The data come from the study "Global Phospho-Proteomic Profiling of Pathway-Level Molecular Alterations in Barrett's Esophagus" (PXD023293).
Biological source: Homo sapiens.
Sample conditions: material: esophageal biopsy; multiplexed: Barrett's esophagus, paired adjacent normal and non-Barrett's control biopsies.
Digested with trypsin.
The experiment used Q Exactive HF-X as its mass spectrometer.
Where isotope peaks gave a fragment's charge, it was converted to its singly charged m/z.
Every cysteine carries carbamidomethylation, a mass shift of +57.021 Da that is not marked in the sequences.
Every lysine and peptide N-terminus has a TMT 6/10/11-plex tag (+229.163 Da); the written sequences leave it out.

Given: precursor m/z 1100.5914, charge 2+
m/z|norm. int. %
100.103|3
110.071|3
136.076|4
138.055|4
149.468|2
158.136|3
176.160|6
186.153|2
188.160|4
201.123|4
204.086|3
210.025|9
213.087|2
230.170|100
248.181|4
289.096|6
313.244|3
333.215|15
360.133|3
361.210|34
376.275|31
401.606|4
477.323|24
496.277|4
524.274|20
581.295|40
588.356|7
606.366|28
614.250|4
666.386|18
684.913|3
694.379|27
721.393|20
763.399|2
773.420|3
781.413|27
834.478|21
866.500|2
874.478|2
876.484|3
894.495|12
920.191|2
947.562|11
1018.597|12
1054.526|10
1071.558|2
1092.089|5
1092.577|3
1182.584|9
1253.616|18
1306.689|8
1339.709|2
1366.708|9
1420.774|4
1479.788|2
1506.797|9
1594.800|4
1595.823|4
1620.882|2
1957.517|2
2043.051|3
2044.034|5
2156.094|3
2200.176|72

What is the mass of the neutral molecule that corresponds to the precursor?
By the relation M = (m/z − 1.00728) × 2, M is 2199.168 Da.

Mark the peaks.
| m/z | ion |
|---|---|
| 376.275 | y1 |
| 477.323 | y2 |
| 606.366 | y3 |
| 721.393 | y4 |
| 834.478 | y5 |
| 947.562 | y6 |
| 1018.597 | y7 |
| 1306.689 | y9 |
| 1506.797 | y11 |
| 361.210 | b1 |
| 524.274 | b2 |
| 581.295 | b3 |
| 694.379 | b4 |
| 781.413 | b5 |
| 894.495 | b6 |
| 1054.526 | b7 |
| 1182.584 | b8 |
| 1253.616 | b9 |
| 1366.708 | b10 |
| 1479.788 | b11 |
| 588.356 | y3-H2O |
| 763.399 | b5-H2O |
| 876.484 | b6-H2O |
| 333.215 | a1 |
| 496.277 | a2 |
| 666.386 | a4 |
| 866.500 | a6 |
| 2200.176 | p |
| 201.123 | int IS |
| 289.096 | int CQ |
| 360.133 | int CQA |
| 136.076 | Y immonium |
| 230.170 | intact tag |

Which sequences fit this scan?
MYGISLCQAILDETK
Confidence: 99%
Other contenders: none close

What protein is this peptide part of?
Annexin A1 (ANXA1, P04083), residues 318 to 332.

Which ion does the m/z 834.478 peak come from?
m/z 834.478 is assigned as y5, that is, the last 5 residues (LDETK), charge 1+.